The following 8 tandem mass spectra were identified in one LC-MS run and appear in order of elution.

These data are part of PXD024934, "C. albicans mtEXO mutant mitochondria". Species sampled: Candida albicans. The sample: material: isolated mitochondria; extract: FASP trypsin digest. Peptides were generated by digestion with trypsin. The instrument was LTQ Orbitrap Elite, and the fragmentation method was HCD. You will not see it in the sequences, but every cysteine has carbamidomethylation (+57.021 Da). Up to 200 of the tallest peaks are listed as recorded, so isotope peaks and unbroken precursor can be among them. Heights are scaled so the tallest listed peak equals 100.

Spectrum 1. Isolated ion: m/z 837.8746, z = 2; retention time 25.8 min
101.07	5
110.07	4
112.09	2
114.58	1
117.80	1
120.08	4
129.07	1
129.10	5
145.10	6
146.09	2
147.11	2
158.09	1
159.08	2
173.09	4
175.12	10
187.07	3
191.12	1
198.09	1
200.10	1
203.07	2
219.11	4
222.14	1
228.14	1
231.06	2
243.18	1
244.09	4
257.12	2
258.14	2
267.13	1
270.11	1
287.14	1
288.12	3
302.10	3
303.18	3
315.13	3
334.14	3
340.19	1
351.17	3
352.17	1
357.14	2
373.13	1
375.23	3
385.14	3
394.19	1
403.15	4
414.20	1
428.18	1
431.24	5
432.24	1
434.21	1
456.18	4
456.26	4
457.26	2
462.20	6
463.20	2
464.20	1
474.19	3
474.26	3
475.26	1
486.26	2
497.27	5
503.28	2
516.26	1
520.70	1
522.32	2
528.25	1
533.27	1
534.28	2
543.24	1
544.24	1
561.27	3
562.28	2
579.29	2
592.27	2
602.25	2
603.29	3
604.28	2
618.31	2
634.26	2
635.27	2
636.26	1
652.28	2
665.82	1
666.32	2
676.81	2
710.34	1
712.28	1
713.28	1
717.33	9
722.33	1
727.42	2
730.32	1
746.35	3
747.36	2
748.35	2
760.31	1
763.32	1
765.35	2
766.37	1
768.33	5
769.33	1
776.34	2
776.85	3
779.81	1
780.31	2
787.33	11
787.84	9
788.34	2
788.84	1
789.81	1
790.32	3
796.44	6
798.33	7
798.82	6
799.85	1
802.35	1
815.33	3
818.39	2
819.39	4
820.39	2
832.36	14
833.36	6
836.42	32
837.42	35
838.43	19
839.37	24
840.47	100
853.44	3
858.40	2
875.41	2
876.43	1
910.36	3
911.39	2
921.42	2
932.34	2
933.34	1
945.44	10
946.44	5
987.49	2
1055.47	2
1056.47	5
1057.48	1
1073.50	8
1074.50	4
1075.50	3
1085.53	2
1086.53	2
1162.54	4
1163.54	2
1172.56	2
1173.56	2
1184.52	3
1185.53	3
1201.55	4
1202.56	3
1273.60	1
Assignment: TADDAQQIDNGDQQR
Estimated confidence: 0.99
Other candidates: none close
Matched peaks:
mz,ion
101.07,immonium Q
112.09,immonium R-NH3
145.10,a2
158.09,y1-NH3
173.09,b2
175.12,y1
270.11,b3-H2O
288.12,b3
302.10,internal ADD
303.18,y2
315.13,internal DAQ
373.13,internal ADDA
385.14,b4-H2O
403.15,b4
431.24,y3
432.24,y3 iso1
456.18,b5-H2O
474.19,b5
528.25,y4-H2O
592.27,y10-H2O^2
603.29,y5
713.28,b7-NH3
717.33,y6
815.33,y7-NH3
832.36,y7
833.36,y7 iso1
945.44,y8
946.44,y8 iso1
1056.47,y9-NH3
1057.48,y9-NH3 iso1
1073.50,y9
1074.50,y9 iso1
1075.50,y9 iso2

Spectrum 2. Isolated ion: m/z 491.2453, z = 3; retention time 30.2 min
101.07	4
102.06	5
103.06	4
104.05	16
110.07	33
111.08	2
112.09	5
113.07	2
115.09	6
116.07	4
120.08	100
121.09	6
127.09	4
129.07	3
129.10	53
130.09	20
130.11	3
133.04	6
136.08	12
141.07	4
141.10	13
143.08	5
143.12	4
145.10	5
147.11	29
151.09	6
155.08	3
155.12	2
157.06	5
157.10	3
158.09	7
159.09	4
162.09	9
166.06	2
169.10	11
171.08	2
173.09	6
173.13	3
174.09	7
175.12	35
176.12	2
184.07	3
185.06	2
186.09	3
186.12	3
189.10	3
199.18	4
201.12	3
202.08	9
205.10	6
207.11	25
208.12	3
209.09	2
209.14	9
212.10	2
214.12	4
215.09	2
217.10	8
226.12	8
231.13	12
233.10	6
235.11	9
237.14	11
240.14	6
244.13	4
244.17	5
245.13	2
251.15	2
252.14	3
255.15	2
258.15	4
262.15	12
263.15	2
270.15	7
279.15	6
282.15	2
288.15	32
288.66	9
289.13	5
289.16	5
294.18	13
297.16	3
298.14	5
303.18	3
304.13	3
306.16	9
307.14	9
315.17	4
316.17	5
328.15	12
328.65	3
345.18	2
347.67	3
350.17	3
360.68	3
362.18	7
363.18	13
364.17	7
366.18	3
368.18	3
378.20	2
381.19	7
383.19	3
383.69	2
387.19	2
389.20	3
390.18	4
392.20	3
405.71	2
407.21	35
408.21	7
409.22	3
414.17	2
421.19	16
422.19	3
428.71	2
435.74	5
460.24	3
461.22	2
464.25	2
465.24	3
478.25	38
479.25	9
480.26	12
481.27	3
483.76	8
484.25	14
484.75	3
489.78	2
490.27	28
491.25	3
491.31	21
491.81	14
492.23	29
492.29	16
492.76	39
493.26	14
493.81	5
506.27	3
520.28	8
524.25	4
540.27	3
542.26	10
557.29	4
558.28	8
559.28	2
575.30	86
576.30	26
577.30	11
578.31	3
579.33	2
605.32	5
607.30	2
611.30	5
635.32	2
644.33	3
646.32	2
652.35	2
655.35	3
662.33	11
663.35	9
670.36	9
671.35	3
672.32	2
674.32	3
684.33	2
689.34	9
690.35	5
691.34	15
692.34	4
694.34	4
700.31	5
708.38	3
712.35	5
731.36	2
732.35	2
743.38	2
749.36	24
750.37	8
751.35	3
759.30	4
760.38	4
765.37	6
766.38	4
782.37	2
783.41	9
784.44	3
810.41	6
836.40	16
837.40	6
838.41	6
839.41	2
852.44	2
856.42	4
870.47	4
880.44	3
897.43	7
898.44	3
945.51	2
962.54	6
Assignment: DKHVMTANPATMR
Estimated confidence: 0.99
Other candidates: none close
Matched peaks:
mz,ion
104.05,immonium M
110.07,immonium H
111.08,immonium H iso1
112.09,immonium R-NH3
158.09,y1-NH3
175.12,y1
176.12,y1 iso1
226.12,b2-H2O
244.13,b2
252.14,internal PAT-H2O
270.15,internal PAT
279.15,y5-H2O^2
288.15,y5^2
288.66,y5^2 iso1
304.13,internal MTA
306.16,y2
345.18,y6^2
347.67,b6-H2O^2
363.18,b3-H2O
364.17,b3-NH3
368.18,internal HVM
381.19,b3
383.19,b7-H2O^2
383.69,b7-H2O^2 iso1
389.20,y3-H2O
390.18,y3-NH3
392.20,b7^2
407.21,y3
408.21,y3 iso1
460.24,y4-H2O
461.22,y4-NH3
478.25,y4
479.25,y4 iso1
480.26,b4
481.27,b4 iso1
491.25,parent^3
557.29,y5-H2O
558.28,y5-NH3
559.28,y5-NH3 iso1
575.30,y5
576.30,y5 iso1
611.30,b5
672.32,y6-NH3
689.34,y6
690.35,y6 iso1
694.34,b6-H2O
712.35,b6
760.38,y7
765.37,b7-H2O
766.38,b7-H2O iso1
897.43,b8

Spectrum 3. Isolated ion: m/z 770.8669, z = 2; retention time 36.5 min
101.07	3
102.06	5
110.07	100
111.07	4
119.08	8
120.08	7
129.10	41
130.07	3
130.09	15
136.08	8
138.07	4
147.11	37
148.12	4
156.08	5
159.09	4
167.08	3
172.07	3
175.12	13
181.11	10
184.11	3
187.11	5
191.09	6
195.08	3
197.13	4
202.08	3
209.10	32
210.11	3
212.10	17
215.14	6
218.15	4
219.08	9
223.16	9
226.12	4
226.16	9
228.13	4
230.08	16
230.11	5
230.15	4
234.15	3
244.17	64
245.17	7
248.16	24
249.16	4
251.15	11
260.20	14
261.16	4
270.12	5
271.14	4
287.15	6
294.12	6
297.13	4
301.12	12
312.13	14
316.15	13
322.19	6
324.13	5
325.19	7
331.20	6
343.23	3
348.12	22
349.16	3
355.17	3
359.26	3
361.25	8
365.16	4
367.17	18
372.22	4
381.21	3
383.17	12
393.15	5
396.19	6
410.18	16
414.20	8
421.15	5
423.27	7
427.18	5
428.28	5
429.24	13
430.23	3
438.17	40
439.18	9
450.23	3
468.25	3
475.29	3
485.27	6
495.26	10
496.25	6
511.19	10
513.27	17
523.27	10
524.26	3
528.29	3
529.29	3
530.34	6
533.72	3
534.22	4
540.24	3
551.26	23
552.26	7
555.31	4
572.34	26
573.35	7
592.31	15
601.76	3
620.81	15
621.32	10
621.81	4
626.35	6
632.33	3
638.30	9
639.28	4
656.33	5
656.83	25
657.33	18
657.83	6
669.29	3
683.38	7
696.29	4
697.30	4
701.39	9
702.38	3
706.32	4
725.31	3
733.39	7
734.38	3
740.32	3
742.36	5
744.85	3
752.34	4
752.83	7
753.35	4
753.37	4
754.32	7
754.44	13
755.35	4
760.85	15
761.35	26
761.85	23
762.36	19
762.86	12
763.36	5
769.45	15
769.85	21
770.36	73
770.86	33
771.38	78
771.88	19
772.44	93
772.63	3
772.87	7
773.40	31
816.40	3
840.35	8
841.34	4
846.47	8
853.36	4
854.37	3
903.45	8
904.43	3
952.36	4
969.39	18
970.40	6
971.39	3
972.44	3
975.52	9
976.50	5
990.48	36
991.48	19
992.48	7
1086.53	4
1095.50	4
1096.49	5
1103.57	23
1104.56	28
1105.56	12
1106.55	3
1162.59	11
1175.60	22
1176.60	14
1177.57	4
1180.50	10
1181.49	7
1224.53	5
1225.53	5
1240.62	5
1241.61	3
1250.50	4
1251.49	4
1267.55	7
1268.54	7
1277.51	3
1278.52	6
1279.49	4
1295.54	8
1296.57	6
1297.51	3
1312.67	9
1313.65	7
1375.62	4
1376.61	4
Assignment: NDAHLSSDEPNLTK
Estimated confidence: 0.99
Other candidates: none close
Matched peaks:
mz,ion
102.06,immonium E
110.07,immonium H
111.07,immonium H iso1
129.10,y1-H2O
130.09,y1-NH3
147.11,y1
148.12,y1 iso1
202.08,a2
230.08,b2
230.15,y2-H2O
248.16,y2
301.12,b3
322.19,internal AHL
325.19,internal PNL
343.23,y3-H2O
361.25,y3
410.18,a4
421.15,b4-NH3
438.17,b4
439.18,b4 iso1
475.29,y4
523.27,a5
551.26,b5
555.31,y5-NH3
572.34,y5
573.35,y5 iso1
620.81,y11^2
621.32,y11^2 iso1
638.30,b6
656.33,y12^2
683.38,y6-H2O
701.39,y6
840.35,b8
903.45,y8
952.36,b9-NH3
969.39,b9
970.40,b9 iso1
990.48,y9
991.48,y9 iso1
992.48,y9 iso2
1086.53,y10-NH3
1103.57,y10
1104.56,y10 iso1
1105.56,y10 iso2
1180.50,b11
1181.49,b11 iso1
1240.62,y11
1376.61,b13-H2O

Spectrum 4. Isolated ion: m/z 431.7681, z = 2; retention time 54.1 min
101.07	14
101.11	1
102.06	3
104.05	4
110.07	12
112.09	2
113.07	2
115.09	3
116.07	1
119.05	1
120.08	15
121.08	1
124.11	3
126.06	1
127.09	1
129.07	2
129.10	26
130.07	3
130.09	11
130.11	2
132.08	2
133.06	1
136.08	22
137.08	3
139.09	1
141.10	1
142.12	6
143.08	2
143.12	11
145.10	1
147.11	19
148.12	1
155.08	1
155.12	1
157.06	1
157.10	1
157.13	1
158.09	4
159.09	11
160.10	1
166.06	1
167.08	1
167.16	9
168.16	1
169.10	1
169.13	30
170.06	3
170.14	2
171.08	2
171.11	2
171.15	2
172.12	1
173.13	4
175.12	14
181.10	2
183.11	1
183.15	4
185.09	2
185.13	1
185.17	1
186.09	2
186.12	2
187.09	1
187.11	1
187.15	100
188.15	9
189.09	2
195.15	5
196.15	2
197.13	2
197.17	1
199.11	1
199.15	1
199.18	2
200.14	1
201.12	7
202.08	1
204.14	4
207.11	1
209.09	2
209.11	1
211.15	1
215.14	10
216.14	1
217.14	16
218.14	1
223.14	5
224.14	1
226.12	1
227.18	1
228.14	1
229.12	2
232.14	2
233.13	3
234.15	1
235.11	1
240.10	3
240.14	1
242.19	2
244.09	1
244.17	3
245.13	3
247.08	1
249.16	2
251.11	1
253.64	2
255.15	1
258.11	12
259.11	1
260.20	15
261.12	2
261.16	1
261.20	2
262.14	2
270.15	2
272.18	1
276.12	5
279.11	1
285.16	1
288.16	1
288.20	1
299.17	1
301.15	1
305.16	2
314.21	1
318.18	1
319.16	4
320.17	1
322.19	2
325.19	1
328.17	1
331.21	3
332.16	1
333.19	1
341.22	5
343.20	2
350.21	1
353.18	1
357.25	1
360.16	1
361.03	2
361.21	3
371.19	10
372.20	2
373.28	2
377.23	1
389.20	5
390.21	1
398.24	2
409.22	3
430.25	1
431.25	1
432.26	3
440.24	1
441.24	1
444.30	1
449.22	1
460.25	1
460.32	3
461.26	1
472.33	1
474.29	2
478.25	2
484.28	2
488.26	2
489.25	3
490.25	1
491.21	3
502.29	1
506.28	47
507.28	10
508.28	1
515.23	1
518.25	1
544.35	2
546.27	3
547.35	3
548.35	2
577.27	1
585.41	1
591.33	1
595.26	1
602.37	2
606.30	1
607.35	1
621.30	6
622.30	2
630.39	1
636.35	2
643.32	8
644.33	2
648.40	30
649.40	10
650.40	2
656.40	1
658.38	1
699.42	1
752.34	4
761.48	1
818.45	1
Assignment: TITSSILK
Estimated confidence: 0.99
Other candidates: none close
Matched peaks:
mz,ion
101.11,immonium K
129.10,y1-H2O
130.09,y1-NH3
130.11,y1-H2O iso1
147.11,y1
148.12,y1 iso1
187.15,a2
188.15,a2 iso1
197.13,b2-H2O
215.14,b2
242.19,y2-H2O
258.11,internal TSS-H2O
259.11,internal TSS-H2O iso1
260.20,y2
261.20,y2 iso1
270.15,internal SSI-H2O
276.12,internal TSS
288.16,internal SSI
314.21,internal SIL
373.28,y3
389.20,internal ITSS
390.21,internal ITSS iso1
460.32,y4
490.25,b5
547.35,y5
548.35,y5 iso1
630.39,y6-H2O
648.40,y6
649.40,y6 iso1
650.40,y6 iso2
761.48,y7

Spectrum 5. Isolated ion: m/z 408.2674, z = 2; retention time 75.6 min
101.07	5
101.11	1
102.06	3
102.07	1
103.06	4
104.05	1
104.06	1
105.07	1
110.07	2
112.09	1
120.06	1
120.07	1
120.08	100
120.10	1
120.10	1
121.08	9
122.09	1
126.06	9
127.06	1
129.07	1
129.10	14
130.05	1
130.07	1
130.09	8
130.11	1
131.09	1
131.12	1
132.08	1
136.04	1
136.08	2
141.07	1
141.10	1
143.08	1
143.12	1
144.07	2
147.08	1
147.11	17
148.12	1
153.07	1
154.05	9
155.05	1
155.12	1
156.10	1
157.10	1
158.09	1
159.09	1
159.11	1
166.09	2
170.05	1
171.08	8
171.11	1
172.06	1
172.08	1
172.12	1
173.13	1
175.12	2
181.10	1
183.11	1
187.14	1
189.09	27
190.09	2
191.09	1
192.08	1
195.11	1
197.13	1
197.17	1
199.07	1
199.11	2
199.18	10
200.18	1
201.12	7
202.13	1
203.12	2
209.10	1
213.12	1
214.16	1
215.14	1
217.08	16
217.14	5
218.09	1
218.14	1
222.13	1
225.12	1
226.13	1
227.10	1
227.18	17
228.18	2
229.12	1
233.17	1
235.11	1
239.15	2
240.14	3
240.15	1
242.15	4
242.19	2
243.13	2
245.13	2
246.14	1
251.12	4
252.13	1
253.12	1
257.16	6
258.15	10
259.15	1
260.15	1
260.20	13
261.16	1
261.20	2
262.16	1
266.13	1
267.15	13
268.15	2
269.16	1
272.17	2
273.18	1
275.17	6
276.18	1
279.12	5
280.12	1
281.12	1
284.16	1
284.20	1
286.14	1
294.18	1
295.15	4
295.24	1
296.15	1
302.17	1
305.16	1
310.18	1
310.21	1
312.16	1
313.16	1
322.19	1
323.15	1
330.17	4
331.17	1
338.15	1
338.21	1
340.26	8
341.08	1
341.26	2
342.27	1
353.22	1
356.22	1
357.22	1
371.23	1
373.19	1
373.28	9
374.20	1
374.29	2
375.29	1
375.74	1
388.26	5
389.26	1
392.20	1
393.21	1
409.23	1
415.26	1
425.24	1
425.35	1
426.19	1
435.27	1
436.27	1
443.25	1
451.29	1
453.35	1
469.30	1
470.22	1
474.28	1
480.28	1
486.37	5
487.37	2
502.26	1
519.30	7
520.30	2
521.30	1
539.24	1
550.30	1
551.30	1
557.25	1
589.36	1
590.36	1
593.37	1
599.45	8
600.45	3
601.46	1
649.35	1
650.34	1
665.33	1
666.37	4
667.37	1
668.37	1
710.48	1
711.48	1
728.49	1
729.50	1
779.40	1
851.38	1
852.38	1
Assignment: SELILLK
Estimated confidence: 0.99
Other candidates: none close
Matched peaks:
mz,ion
101.11,immonium K
102.06,immonium E
129.10,y1-H2O
130.09,y1-NH3
131.09,y1-NH3 iso1
147.11,y1
148.12,y1 iso1
189.09,a2
190.09,a2 iso1
191.09,a2 iso2
199.07,b2-H2O
217.08,b2
218.09,b2 iso1
242.19,y2-H2O
260.20,y2
261.20,y2 iso1
302.17,a3
312.16,b3-H2O
313.16,b3-H2O iso1
330.17,b3
331.17,b3 iso1
338.21,internal ELI-H2O
340.26,internal LIL
341.26,internal LIL iso1
342.27,internal LIL iso2
356.22,internal ELI
357.22,internal ELI iso1
373.28,y3
374.29,y3 iso1
375.29,y3 iso2
415.26,a4
425.24,b4-H2O
443.25,b4
453.35,internal LILL
469.30,internal ELIL
486.37,y4
487.37,y4 iso1
599.45,y5
600.45,y5 iso1
601.46,y5 iso2
710.48,y6-H2O
711.48,y6-H2O iso1
728.49,y6

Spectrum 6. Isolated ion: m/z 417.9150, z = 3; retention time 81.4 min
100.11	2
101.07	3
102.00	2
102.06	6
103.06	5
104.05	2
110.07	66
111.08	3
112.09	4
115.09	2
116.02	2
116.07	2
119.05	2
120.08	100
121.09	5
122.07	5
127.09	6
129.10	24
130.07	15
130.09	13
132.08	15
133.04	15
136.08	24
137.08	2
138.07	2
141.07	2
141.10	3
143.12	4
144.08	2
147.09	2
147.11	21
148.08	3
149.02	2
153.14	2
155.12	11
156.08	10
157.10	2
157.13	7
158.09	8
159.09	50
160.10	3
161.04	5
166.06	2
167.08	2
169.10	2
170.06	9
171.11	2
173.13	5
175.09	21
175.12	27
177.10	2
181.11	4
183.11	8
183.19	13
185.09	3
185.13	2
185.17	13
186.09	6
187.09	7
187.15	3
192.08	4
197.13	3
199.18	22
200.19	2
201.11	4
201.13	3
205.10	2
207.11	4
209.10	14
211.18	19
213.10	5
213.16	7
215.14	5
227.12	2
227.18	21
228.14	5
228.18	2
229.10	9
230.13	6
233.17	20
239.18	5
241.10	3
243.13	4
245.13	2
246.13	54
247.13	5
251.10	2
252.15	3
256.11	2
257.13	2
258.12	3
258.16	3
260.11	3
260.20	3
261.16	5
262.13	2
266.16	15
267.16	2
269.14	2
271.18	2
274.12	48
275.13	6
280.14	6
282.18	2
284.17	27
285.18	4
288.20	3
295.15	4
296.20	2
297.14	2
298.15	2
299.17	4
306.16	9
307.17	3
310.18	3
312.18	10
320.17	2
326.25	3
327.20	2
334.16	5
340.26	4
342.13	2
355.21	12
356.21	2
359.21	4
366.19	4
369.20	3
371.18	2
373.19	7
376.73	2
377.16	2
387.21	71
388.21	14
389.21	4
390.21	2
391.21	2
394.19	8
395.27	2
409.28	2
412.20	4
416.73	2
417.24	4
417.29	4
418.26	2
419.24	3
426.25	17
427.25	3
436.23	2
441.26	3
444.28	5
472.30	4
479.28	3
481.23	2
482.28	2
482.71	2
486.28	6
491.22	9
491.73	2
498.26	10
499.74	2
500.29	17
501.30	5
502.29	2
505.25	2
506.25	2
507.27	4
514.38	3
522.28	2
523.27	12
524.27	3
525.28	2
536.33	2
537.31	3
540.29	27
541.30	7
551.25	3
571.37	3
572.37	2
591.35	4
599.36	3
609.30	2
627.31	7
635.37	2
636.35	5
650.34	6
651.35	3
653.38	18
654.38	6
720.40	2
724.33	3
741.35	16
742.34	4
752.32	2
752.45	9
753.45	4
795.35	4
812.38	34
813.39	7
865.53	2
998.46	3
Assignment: CLLLVLNAAHK
Estimated confidence: 0.99
Other candidates: none close
Matched peaks:
mz,ion
110.07,immonium H
111.08,immonium H iso1
129.10,y1-H2O
130.09,y1-NH3
133.04,a1
147.11,y1
246.13,a2
247.13,a2 iso1
256.11,b2-H2O
257.13,internal NAA
266.16,y2-H2O
267.16,y2-H2O iso1
274.12,b2
275.13,b2 iso1
280.14,internal AAH
284.17,y2
285.18,y2 iso1
299.17,internal LNA
326.25,internal LLV
340.26,internal LLL
355.21,y3
356.21,y3 iso1
359.21,a3
369.20,b3-H2O
376.73,y7^2
387.21,b3
388.21,b3 iso1
389.21,b3 iso2
390.21,b3 iso3
394.19,internal NAAH
426.25,y4
427.25,y4 iso1
472.30,a4
482.28,b4-H2O
500.29,b4
501.30,b4 iso1
502.29,b4 iso2
523.27,y5-NH3
524.27,y5-NH3 iso1
540.29,y5
541.30,y5 iso1
571.37,a5
599.36,b5
636.35,y6-NH3
653.38,y6
654.38,y6 iso1
752.45,y7
753.45,y7 iso1
865.53,y8

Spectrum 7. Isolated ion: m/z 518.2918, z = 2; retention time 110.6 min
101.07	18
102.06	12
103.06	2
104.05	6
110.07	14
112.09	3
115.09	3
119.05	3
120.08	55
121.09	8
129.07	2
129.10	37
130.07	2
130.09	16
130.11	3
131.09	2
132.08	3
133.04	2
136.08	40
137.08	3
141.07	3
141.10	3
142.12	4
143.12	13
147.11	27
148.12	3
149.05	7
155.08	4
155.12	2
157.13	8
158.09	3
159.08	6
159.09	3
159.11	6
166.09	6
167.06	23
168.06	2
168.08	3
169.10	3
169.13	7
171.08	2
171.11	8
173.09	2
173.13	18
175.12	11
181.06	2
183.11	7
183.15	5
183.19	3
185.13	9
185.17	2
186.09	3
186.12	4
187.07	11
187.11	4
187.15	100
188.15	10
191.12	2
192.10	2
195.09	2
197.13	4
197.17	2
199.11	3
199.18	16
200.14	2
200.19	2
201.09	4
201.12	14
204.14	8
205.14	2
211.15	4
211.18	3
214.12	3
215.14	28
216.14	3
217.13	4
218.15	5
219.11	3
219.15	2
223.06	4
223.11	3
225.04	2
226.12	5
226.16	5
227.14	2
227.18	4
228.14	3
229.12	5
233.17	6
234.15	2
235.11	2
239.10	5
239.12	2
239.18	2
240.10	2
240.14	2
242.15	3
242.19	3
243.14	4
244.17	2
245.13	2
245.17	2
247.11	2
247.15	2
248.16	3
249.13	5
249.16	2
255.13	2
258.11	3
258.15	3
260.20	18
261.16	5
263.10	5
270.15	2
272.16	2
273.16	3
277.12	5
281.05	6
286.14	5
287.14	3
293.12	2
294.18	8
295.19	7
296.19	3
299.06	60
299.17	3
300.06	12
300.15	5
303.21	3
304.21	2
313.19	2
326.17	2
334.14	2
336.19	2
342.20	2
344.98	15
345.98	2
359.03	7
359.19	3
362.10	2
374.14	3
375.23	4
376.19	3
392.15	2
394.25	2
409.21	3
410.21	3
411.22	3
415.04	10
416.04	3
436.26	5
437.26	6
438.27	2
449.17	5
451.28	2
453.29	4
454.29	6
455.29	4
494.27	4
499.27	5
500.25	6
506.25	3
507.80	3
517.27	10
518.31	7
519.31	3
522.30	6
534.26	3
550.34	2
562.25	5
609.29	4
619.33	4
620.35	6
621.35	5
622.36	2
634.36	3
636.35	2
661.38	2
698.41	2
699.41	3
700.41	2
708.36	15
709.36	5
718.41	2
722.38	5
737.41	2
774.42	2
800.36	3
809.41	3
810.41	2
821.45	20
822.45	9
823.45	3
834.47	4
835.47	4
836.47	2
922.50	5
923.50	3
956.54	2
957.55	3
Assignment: ISLLDFEAK
Estimated confidence: 0.99
Other candidates: none close
Matched peaks:
mz,ion
102.06,immonium E
120.08,immonium F
121.09,immonium F iso1
129.10,y1-H2O
130.09,y1-NH3
130.11,y1-H2O iso1
131.09,y1-NH3 iso1
147.11,y1
148.12,y1 iso1
173.13,a2
183.11,b2-H2O
200.14,y2-H2O
201.12,b2
218.15,y2
296.19,b3-H2O
494.27,y4
609.29,y5
722.38,y6
835.47,y7
836.47,y7 iso1
922.50,y8
923.50,y8 iso1

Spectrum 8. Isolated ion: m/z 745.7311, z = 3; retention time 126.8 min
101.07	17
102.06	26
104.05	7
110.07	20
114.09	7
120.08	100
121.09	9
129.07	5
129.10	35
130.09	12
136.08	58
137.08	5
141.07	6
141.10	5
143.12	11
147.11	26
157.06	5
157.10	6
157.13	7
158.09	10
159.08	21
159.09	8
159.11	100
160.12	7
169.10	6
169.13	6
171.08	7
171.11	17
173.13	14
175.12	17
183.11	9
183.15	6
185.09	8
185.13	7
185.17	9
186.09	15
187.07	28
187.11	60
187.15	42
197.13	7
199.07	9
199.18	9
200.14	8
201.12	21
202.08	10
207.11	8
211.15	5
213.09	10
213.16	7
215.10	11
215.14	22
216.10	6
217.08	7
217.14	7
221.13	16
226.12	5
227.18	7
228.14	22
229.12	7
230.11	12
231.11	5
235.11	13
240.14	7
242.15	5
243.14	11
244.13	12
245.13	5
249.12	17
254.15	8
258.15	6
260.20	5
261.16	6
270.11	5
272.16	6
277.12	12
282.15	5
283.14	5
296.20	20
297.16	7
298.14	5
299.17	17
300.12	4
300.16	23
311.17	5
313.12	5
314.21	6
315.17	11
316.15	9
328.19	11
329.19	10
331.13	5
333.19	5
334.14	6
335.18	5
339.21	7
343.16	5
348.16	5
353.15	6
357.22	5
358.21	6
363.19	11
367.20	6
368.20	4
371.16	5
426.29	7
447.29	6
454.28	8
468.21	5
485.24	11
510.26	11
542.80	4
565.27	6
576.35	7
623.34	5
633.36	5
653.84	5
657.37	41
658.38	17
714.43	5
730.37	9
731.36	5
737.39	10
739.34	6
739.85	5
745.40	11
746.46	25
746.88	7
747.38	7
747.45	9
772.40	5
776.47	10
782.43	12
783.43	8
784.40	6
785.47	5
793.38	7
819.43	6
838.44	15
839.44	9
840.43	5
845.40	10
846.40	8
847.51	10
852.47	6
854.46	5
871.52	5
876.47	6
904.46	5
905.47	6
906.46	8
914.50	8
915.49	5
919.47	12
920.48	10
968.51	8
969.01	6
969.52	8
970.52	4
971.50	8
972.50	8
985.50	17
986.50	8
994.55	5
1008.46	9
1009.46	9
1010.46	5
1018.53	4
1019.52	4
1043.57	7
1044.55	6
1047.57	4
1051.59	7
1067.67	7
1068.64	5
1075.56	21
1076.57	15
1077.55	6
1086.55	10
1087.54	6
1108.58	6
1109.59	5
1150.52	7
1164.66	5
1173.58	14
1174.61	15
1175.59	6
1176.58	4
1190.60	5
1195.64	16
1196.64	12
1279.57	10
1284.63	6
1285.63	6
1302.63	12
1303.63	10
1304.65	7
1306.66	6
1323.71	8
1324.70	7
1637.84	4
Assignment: DAINALNSLQSNFASIEATKK
Estimated confidence: 0.90
Other candidates: none close
Matched peaks:
mz,ion
101.07,immonium Q
102.06,immonium E
120.08,immonium F
121.09,immonium F iso1
129.10,y1-H2O
130.09,y1-NH3
147.11,y1
159.08,a2
187.07,b2
272.16,a3
282.15,b3-H2O
300.16,b3
447.29,y4
468.21,b5-NH3
485.24,b5
576.35,y5
653.84,y12-NH3^2
819.43,y15^2
968.51,y18^2
969.01,y18^2 iso1
994.55,y9
1195.64,y11
1196.64,y11 iso1
1306.66,y12-NH3
1323.71,y12
1324.70,y12 iso1
Probable co-eluting peptide: SVESTFTNLFSEK, 2+, precursor 744.87. Ions: b2 187.11, b3 316.15, y3 363.19, y4 510.26, y5 623.34, y6 737.39, y7 838.44, y8 985.50, y9 1086.55, y10 1173.58, y11 1302.63